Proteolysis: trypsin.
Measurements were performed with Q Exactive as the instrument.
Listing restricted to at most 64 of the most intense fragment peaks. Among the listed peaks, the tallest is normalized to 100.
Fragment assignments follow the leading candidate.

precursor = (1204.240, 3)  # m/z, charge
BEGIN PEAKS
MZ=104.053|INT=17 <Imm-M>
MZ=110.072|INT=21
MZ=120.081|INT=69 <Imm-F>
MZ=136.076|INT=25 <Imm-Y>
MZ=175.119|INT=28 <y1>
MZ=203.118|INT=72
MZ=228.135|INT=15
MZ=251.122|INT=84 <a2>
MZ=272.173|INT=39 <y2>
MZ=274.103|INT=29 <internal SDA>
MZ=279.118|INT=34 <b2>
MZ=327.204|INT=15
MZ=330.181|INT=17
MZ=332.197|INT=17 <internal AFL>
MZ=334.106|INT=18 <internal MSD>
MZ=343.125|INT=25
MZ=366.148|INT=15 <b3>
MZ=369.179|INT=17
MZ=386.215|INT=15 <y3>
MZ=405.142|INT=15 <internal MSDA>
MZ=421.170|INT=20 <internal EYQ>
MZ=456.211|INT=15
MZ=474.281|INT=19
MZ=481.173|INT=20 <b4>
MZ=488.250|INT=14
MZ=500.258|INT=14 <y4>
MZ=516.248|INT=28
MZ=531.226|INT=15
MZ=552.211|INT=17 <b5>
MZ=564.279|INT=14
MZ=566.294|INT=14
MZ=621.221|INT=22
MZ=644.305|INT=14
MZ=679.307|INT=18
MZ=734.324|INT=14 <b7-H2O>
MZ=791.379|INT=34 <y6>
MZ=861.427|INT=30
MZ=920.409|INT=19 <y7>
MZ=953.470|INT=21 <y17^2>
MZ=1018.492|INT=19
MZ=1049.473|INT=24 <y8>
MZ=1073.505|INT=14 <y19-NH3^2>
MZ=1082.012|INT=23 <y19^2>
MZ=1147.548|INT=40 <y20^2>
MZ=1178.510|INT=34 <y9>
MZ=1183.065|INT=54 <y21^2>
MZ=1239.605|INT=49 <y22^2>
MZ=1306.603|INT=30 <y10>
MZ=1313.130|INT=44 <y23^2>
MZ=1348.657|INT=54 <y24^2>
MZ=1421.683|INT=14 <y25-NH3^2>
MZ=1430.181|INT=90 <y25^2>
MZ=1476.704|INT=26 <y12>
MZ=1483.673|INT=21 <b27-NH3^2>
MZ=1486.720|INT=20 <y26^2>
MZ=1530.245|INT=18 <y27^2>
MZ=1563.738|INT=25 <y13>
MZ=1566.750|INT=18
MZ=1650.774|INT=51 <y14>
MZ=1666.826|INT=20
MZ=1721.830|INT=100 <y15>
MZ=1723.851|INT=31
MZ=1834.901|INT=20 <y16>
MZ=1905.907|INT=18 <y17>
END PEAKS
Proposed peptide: FMSDASIYAFLAMQEAIASSGLKEEEYQNNPR (prob. 99%)
Modifications: none; Molecular formula: C158H240N40O53S2; Matched intensity: 74%; Bonds covered: 27 of 31; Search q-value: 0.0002; Residues whose order the peaks leave open: F1-M2, Q14-E15, G21-L22, Y27-Q28